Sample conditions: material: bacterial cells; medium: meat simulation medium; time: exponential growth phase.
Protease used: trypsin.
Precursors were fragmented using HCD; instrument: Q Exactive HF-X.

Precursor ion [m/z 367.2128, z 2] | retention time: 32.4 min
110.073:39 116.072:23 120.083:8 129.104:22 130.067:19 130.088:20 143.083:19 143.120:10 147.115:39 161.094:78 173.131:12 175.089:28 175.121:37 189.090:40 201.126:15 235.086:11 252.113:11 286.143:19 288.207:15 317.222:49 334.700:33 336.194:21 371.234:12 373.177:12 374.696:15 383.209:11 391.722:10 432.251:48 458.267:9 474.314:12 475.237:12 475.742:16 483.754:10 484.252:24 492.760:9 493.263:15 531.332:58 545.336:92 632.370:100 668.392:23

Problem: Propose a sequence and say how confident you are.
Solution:
1. TSLN(deam)GIK, 99%

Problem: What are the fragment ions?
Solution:
m/z 147.115: y1 +K
m/z 317.222: y3 +GI
m/z 432.251: y4 +N(deam)
m/z 545.336: y5 +L
m/z 632.370: y6 +S
m/z 189.090: b2 +TS
m/z 129.104: y1-H2O
m/z 130.088: y1-NH3
m/z 161.094: a2
m/z 173.131: int SL-CO
m/z 201.126: int SL
m/z 286.143: int LN(deam)G
m/z 373.177: int SLN(deam)G

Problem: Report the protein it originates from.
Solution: ATP synthase subunit delta (atpH, A0A9Q3SV77, Leuconostoc gasicomitatum), residues 31 to 37.

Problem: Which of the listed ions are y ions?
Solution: y1, y3, y4, y5 and y6.